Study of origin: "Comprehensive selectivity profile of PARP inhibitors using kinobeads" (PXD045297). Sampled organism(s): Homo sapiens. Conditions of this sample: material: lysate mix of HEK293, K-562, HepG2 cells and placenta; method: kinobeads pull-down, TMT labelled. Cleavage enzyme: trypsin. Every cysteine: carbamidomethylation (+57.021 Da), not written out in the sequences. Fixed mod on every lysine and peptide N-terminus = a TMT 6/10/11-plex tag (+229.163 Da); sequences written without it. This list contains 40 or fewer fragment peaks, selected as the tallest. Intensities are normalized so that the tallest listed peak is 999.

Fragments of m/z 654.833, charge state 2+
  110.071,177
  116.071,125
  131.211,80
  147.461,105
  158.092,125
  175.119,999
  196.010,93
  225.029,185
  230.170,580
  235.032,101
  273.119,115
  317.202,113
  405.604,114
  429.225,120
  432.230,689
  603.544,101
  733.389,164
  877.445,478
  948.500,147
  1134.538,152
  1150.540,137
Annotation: y1 +R at 175.119, b1 +S at 317.202, b2 +D at 432.230, b5 +ITS at 733.389, b7 +SG at 877.445, b10 +AAD at 1134.538, y1-NH3 at 158.092, y2-NH3 at 273.119, whole tag at 230.170
Peptide matches:
- SDITSSGAADR: very high
Modified residues: only the fixed ones
Cleavages seen: 5 of 10
Protein: Protein Aster-A (GRAMD1A, Q96CP6)
Protein's organism: Homo sapiens